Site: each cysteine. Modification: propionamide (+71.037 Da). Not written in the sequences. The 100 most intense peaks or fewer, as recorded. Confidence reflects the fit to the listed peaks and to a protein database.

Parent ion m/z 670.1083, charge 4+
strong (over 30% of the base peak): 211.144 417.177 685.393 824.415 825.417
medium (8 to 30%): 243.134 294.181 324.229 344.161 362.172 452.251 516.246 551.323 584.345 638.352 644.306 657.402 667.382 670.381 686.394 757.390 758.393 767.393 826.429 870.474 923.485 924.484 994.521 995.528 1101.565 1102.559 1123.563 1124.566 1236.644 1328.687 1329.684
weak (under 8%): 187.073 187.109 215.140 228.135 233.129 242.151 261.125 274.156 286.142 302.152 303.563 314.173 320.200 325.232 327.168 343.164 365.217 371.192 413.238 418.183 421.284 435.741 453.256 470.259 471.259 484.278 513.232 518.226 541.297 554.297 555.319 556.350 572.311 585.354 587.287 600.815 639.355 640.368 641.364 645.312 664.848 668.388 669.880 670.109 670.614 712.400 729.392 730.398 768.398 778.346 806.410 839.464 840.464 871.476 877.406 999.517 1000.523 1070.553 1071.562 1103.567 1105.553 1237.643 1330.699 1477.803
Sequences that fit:
- PLLPYTPGFDVAGIIEAVGESVSAFK: confident
Modified residues: none; Chemical formula: C126H193N27O37; Error: -0.4 ppm; Explained intensity: 79%; Backbone bonds with an ion: 20 of 25; Organism: Bos taurus; Neutral mass: 2676.404 Da
Fragment annotation:
187.07  GE internal
187.11  SV internal
211.14  b2
215.14  IE-CO internal
228.14  VAG internal
233.13  PY-CO internal
242.15  AGI internal
243.13  IE internal
261.13  PY internal
286.14  DVA internal
294.18  y2
302.15  PGF internal
314.17  IEA internal
324.23  b3
325.23  b3 iso1
343.16  DVAG internal
344.16  PYT-H2O internal
362.17  PYT internal
365.22  y3
413.24  GIIE internal
417.18  PGFD internal
418.18  PGFD internal iso1
421.28  b4
452.25  y4
453.26  y4 iso1
516.25  PYTPG internal
551.32  y5
556.35  a5
584.35  b5
585.35  b5 iso1
587.29  PGFDVA internal
638.35  y6
639.36  y6 iso1
657.40  a6
667.38  b6-H2O
668.39  b6-H2O iso1
670.11  precursor(4+)
685.39  b6
686.39  b6 iso1
767.39  y7
768.40  y7 iso1
806.41  y8-H2O
824.42  y8
825.42  y8 iso1
839.46  b8
840.46  b8 iso1
923.49  y9
924.48  y9 iso1
994.52  y10
995.53  y10 iso1
1101.57  b10
1102.56  b10 iso1
1103.57  b10 iso2
1105.55  y11-H2O
1123.56  y11
1124.57  y11 iso1
1236.64  y12
1237.64  y12 iso1
1328.69  b13
1329.68  b13 iso1
1330.70  b13 iso2
1477.80  y15

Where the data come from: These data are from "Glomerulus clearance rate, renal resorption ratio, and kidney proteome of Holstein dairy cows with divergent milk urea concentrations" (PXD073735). organism=Bos taurus. Recorded for this sample: strain: German Holstein; material: kidney cortex and medulla; medium: total mixed ration, 15% crude protein. Cleaved with trypsin. Source instrument: Q Exactive HF.